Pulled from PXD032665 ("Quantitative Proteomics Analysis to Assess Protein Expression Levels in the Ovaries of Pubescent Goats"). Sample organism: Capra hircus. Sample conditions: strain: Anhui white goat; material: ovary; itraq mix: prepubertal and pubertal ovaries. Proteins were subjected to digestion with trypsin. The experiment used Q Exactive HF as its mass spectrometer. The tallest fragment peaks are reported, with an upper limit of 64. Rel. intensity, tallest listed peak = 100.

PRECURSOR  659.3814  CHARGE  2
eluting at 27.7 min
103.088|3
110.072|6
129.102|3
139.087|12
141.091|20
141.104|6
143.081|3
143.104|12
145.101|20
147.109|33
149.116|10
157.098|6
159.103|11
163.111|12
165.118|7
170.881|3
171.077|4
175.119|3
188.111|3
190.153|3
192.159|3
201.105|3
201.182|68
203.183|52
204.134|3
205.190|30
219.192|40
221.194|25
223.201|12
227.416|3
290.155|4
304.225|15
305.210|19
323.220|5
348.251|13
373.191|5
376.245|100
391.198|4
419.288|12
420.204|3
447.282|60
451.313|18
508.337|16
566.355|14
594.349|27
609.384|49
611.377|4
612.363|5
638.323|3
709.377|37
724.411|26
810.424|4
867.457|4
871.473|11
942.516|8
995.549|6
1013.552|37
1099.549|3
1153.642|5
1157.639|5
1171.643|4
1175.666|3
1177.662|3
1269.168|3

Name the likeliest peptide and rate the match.
(+304.21)-AAFN(+0.98)TGK(+304.21)
Match probability: 0.99

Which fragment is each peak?
whole tag at 305.21, a1 at 348.25, b1 at 376.25, a2 at 419.29, b2 at 447.28, y1 at 451.31, y2 at 508.34, a3 at 566.36, b3 at 594.35, y3 at 609.38, b4 at 709.38, y4 at 724.41, b5 at 810.42, b6 at 867.46, y5 at 871.47, y6 at 942.52

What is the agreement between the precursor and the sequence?
Since the calculated m/z is 659.3848, the error works out to -5.1 ppm.

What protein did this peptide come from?
Glyceraldehyde-3-phosphate dehydrogenase (GAPDH, A0A452FNW6), residues 19 to 25; it is shared, with other genes numbering 1.

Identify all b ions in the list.
b1, b2, b3, b4, b5 and b6.